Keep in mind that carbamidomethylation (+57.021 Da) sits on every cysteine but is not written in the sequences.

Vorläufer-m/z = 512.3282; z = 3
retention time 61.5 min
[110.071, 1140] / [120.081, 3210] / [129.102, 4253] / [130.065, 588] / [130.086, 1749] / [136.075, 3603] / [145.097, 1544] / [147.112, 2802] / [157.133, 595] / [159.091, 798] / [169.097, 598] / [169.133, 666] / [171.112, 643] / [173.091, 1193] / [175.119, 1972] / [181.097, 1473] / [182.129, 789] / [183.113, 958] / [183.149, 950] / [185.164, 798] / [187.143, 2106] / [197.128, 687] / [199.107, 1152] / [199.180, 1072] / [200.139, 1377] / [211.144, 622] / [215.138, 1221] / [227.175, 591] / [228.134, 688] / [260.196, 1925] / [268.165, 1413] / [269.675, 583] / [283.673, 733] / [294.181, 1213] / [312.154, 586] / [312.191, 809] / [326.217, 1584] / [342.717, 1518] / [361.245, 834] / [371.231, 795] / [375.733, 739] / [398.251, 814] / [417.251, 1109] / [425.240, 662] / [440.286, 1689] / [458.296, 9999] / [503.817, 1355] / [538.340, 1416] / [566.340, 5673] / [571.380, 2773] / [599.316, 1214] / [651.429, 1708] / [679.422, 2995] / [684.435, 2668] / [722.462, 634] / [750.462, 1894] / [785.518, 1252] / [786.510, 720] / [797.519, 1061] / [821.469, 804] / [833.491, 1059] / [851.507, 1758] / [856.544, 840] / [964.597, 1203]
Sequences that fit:
- IQRPAIATLIPTLK (confident)
Mods: none | Precursor error: +1.4 ppm | Explained intensity: 67% | Bond coverage: 10 of 13 | Stretches of unproven order: I1-R3, P4-A5
Peak identities:
[110.071, 1140] = none / [120.081, 3210] = none / [129.102, 4253] = y1-H2O / [130.065, 588] = none / [130.086, 1749] = y1-NH3 / [136.075, 3603] = none / [145.097, 1544] = int AT-CO / [147.112, 2802] = y1 / [157.133, 595] = none / [159.091, 798] = none / [169.097, 598] = int PA / [169.133, 666] = none / [171.112, 643] = int PT-CO / [173.091, 1193] = int AT / [175.119, 1972] = none / [181.097, 1473] = int PT-H2O / [182.129, 789] = none / [183.113, 958] = none / [183.149, 950] = int IP-CO / [185.164, 798] = none / [187.143, 2106] = int TL-CO / [197.128, 687] = int TL-H2O / [199.107, 1152] = int PT / [199.180, 1072] = int LI-CO / [200.139, 1377] = none / [211.144, 622] = int IP / [215.138, 1221] = int TL / [227.175, 591] = int LI / [228.134, 688] = none / [260.196, 1925] = y2 / [268.165, 1413] = none / [269.675, 583] = none / [283.673, 733] = b5^2 / [294.181, 1213] = int IPT-H2O / [312.154, 586] = none / [312.191, 809] = int IPT / [326.217, 1584] = none / [342.717, 1518] = none / [361.245, 834] = y3 / [371.231, 795] = none / [375.733, 739] = b7^2 / [398.251, 814] = b3 / [417.251, 1109] = b8-H2O^2 / [425.240, 662] = none / [440.286, 1689] = y4-H2O / [458.296, 9999] = y4 / [503.817, 1355] = none / [538.340, 1416] = a5 / [566.340, 5673] = b5 / [571.380, 2773] = y5 / [599.316, 1214] = none / [651.429, 1708] = a6 / [679.422, 2995] = b6 / [684.435, 2668] = none / [722.462, 634] = a7 / [750.462, 1894] = b7 / [785.518, 1252] = y7 / [786.510, 720] = none / [797.519, 1061] = none / [821.469, 804] = none / [833.491, 1059] = b8-H2O / [851.507, 1758] = b8 / [856.544, 840] = y8 / [964.597, 1203] = b9

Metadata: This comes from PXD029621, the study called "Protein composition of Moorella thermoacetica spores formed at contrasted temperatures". The material is from Moorella thermoacetica ATCC 39073. Recorded for this sample: strain: ATCC 39073; material: spores; treatment: sporulation at 55 °C; medium: meat liver agar; extract: total spore protein extract. Digestion: trypsin. Peptides were fragmented with HCD and the spectra were recorded on Exactive Plus.